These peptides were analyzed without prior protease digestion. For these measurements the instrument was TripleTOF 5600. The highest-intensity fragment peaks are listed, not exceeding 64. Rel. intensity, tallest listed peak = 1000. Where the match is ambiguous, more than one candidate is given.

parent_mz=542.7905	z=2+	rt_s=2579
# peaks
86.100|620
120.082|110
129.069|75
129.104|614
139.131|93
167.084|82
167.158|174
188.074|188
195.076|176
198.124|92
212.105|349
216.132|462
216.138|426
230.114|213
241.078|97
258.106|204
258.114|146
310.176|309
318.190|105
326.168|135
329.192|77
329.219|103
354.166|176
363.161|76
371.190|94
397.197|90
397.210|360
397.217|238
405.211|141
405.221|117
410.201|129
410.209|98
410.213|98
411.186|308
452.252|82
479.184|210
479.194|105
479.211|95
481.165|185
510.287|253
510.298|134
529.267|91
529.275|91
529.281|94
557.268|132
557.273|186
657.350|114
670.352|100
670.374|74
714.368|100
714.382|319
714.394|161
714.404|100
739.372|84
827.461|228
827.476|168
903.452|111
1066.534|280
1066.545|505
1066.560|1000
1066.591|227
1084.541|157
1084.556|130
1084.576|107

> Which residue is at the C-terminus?
Y, that is, tyrosine.

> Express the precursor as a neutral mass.
(m/z − 1.00728) × 2 = 1083.566 Da.

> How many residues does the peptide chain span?
It contains 9 residues.

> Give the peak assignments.
y2 +KY at 310.176; y3 +S at 397.210; y4 +I at 510.287; y5 +F at 657.350; y6 +G at 714.382; y7 +I at 827.461; b2 +QE at 258.106; b3 +I at 371.190; b8^2 at 452.252; y7-H2O^2 at 405.221; b2-NH3 at 241.078; b3-NH3 at 354.166; b4-H2O at 410.201; b4-NH3 at 411.186; b5-H2O at 557.273; b6-H2O at 670.352; a2 at 230.114; precursor at 1084.556; int. ISK at 329.219; int. GFIS at 405.211; F immonium at 120.082

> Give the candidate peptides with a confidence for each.
QEIGFISKY
Estimated confidence: almost certain, 99%

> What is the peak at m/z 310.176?
The ion observed at m/z 310.176 is y2. It represents the last 2 residues (KY), charge 1+.

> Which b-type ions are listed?
b2, b3 and b8.

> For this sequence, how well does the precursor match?
Theoretical m/z = 542.7873, thus error = +5.9 ppm.

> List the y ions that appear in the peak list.
y2, y3, y4, y5, y6 and y7.